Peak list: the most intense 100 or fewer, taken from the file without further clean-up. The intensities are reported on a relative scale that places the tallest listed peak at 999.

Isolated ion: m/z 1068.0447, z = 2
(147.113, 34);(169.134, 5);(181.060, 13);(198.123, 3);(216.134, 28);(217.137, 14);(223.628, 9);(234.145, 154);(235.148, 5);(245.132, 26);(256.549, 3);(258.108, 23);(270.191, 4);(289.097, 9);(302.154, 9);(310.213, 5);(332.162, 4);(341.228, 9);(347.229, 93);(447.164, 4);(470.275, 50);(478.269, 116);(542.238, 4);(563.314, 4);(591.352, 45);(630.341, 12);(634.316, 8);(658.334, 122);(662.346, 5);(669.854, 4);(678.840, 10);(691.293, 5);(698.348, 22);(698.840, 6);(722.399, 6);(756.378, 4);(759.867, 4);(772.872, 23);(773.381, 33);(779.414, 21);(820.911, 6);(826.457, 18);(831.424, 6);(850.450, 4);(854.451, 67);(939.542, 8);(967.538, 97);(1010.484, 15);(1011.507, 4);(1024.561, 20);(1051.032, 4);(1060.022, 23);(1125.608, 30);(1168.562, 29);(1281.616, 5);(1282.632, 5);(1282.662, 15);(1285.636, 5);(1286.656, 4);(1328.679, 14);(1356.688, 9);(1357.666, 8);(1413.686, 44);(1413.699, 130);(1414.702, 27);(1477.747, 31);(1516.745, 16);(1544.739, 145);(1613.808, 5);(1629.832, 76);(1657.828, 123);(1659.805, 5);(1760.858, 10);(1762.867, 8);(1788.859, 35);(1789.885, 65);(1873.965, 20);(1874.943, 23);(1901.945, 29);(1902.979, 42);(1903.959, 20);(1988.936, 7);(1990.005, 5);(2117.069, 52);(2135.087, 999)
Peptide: RIAEGMPVLGTC[Carbamidomethyl]AGMIMLSK
How sure: 99%
Theoretical neutral mass: 2134.0771 Da | Mass error: -1.1 ppm | From protein: Pyridoxal 5'-phosphate synthase subunit PdxT (pdxT, A0A060HQ20) | Protein positions: 79-98 | Species: Nitrososphaera viennensis | Observed mass: 2134.075 Da
Fragment assignments: prec+ at 2135.087 | y2+ at 234.145 | b15+ at 1544.739 | b14+ at 1413.699 | b16+ at 1657.828 | b6+ at 658.334 | y4+ at 478.269 | b9+ at 967.538 | y3+ at 347.229 | a16+ at 1629.832 | b8+ at 854.451 | b4+ at 470.275 | y5+ at 591.352 | b17+ at 1788.859 | y1+ at 147.113 | b15++ iso1 at 773.381 | y14+ at 1477.747 | b11+ at 1125.608 | y11+ at 1168.562 | b18+ at 1901.945 | y2-H2O+ at 216.134 | b14+ iso1 at 1414.702 | internal MI at 245.132 | b15++ at 772.872 | internal AEG at 258.108 | b14-H2O++ at 698.348 | y7+ at 779.414 | b10+ at 1024.561 | a8+ at 826.457 | a15+ at 1516.745 | y9+ at 1010.484 | internal MI-CO at 217.137 | a6+ at 630.341 | a17+ at 1760.858 | b13++ at 678.840 | b3+ at 341.228 | internal C[Carbamidomethyl]AG at 289.097 | internal GMI at 302.154 | b12-H2O++ at 634.316 | a9+ at 939.542 | b14-NH3++ at 698.840 | y6+ at 722.399 | internal PVL at 310.213 | b12+ at 1285.636 | y2+ iso1 at 235.148 | b2+ at 270.191 | y8+ at 850.450 | internal MLS at 332.162

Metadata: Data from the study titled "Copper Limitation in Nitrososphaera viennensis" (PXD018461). Sample organism: Nitrososphaera viennensis EN76. Conditions of this sample: strain: EN76; material: cells; treatment: copper limitation (TETA chelator); time: 13 days; extract: TRIzol protein extract. Cleavage enzyme: trypsin. Instrument: Q Exactive Plus. The peak lists were processed by MaxQuant, which moves fragments of known charge to their 1+ m/z.